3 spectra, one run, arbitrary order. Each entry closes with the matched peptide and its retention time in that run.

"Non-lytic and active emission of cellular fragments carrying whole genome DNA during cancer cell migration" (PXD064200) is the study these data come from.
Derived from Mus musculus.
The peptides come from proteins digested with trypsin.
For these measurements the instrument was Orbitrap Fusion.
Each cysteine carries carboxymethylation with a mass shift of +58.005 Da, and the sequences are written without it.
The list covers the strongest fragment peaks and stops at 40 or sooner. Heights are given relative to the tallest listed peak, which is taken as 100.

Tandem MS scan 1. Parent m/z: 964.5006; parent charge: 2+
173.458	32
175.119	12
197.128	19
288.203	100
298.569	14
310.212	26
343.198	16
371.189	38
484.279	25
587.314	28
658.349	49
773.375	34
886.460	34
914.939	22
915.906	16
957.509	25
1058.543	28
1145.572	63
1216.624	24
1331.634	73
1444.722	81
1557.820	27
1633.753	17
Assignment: SSPVIIDASTAIDAPSN[Deamidated]LR
How sure: 99%
Alternatives: n/a
Explained peaks: 175.119 is y1; 197.128 is internal PV; 288.203 is y2; 310.212 is internal PVI; 343.198 is a4; 371.189 is b4; 484.279 is b5; 587.314 is y5; 658.349 is y6; 773.375 is y7; 886.460 is y8; 1058.543 is y10; 1145.572 is y11; 1216.624 is y12; 1331.634 is y13; 1444.722 is y14; 1557.820 is y15
Eluted at 111.0 min

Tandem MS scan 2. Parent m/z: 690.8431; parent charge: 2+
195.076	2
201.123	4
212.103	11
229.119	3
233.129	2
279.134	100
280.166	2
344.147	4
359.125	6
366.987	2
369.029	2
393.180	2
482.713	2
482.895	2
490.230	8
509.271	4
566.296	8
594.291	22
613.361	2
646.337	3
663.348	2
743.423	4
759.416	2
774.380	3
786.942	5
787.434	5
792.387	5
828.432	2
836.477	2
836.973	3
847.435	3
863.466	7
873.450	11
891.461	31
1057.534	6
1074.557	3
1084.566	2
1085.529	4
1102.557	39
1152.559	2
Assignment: VEDIHPTVPNPY
How sure: 99%
Alternatives: n/a
Explained peaks: 201.123 is a2; 212.103 is internal PN; 229.119 is b2; 279.134 is y2; 344.147 is b3; 393.180 is y3; 490.230 is y4; 509.271 is internal PTVPN; 566.296 is a5; 594.291 is b5; 774.380 is b7-H2O; 792.387 is b7; 863.466 is a8; 873.450 is b8-H2O; 891.461 is b8; 1074.557 is a10; 1085.529 is b10-NH3; 1102.557 is b10; 1152.559 is y10
Eluted at 85.3 min

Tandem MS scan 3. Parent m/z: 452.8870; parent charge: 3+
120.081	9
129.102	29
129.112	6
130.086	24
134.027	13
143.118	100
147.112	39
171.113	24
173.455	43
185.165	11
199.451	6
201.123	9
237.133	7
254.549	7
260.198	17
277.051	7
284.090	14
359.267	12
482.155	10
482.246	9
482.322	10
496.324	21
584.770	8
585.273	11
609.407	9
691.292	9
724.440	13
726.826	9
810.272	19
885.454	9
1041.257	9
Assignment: AVEGDCDIHVLK
How sure: 99%
Alternatives: n/a
Explained peaks: 129.102 is y1-H2O; 130.086 is y1-NH3; 143.118 is a2; 147.112 is y1; 171.113 is b2; 237.133 is internal HV; 260.198 is y2; 277.051 is internal DC; 359.267 is y3; 496.324 is y4; 584.770 is y10-H2O(2+); 585.273 is y10-H2O(2+) iso1; 609.407 is y5; 724.440 is y6; 885.454 is y7
Eluted at 68.9 min